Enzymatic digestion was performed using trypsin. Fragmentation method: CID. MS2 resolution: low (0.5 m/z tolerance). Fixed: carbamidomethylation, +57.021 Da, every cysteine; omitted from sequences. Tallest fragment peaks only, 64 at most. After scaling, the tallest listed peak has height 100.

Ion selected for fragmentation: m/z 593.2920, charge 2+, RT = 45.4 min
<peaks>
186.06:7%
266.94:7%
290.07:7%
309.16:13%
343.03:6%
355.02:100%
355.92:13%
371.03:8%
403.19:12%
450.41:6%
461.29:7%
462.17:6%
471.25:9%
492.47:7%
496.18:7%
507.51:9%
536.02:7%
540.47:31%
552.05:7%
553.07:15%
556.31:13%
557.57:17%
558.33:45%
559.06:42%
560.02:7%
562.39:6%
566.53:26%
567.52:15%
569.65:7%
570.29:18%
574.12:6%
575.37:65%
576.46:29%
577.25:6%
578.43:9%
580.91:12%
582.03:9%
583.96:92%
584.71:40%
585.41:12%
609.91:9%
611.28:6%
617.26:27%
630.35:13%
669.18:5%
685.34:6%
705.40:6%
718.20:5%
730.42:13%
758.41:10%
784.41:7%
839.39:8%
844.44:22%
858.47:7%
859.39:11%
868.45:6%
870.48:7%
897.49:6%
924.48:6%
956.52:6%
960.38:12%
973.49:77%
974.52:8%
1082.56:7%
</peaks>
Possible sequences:
1. GPATTFDFTTK: 99%
Molecular formula: C54H80N12O18
Bonds covered: 5 of 10
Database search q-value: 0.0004
Neutral mass: 1184.569 Da
Order taken from the database: G1-A3, F8-K11
Ion assignments:
| m/z | ion |
|---|---|
| 496.18 | y4 |
| 611.28 | y5 |
| 758.41 | y6 |
| 859.39 | y7 |
| 960.38 | y8 |
| 575.37 | b6 |
| 309.16 | b4-18 |
| 583.96 | precursor-18(2+) |
| 576.46 | b6 isotope |